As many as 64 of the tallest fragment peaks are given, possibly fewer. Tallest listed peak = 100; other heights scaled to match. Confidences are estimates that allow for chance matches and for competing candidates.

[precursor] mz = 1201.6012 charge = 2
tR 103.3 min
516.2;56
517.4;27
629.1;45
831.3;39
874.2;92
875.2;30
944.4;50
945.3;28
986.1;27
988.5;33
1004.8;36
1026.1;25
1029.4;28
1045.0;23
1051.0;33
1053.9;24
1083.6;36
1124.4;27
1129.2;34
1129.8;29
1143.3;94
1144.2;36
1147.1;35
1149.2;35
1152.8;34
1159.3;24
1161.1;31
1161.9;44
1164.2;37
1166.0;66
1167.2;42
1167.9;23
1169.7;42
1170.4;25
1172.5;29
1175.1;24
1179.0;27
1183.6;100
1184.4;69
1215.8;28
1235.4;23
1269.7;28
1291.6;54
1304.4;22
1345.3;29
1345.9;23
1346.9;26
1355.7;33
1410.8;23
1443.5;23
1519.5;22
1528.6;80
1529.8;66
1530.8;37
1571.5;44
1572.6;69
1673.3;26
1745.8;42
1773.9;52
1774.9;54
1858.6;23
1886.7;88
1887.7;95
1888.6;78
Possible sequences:
1. VC(cam)TLAITDPGDSDIITTLPEATV (confidence 90%)
Chemical formula: C103H172N24O39S; Mass error: -2.3 ppm; Share of listed intensity explained: 38%; Cleavages seen: 8 of 22; Observed mass: 2401.188 Da; Order not fixed by the main ion series: V1-D8, P9-D11, P19-V23
Peak annotations:
516.2;56 [y5]
517.4;27 [?]
629.1;45 [y6]
831.3;39 [y8]
874.2;92 [b8]
875.2;30 [b8 isotope]
944.4;50 [y9]
945.3;28 [y9 isotope]
986.1;27 [?]
988.5;33 [?]
1004.8;36 [?]
1026.1;25 [?]
1029.4;28 [?]
1045.0;23 [?]
1051.0;33 [?]
1053.9;24 [?]
1083.6;36 [?]
1124.4;27 [?]
1129.2;34 [?]
1129.8;29 [?]
1143.3;94 [b11]
1144.2;36 [b11 isotope]
1147.1;35 [?]
1149.2;35 [?]
1152.8;34 [?]
1159.3;24 [?]
1161.1;31 [?]
1161.9;44 [?]
1164.2;37 [?]
1166.0;66 [?]
1167.2;42 [?]
1167.9;23 [?]
1169.7;42 [?]
1170.4;25 [?]
1172.5;29 [y11]
1175.1;24 [?]
1179.0;27 [?]
1183.6;100 [?]
1184.4;69 [?]
1215.8;28 [?]
1235.4;23 [?]
1269.7;28 [?]
1291.6;54 [?]
1304.4;22 [?]
1345.3;29 [b13]
1345.9;23 [?]
1346.9;26 [?]
1355.7;33 [?]
1410.8;23 [?]
1443.5;23 [?]
1519.5;22 [?]
1528.6;80 [y15]
1529.8;66 [y15 isotope]
1530.8;37 [?]
1571.5;44 [b15]
1572.6;69 [?]
1673.3;26 [?]
1745.8;42 [?]
1773.9;52 [b17]
1774.9;54 [b17 isotope]
1858.6;23 [?]
1886.7;88 [b18]
1887.7;95 [b18 isotope]
1888.6;78 [?]

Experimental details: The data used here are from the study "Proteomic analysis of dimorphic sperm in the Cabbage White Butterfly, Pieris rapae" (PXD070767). The sample was prepared from Pieris rapae rapae. Experimental condition: health: wild-caught adult male. Enzymatic digestion was performed using trypsin. Fragmentation: CID; instrument: Orbitrap Fusion Lumos. Fragments were measured at unit resolution, so match them within 0.5 m/z.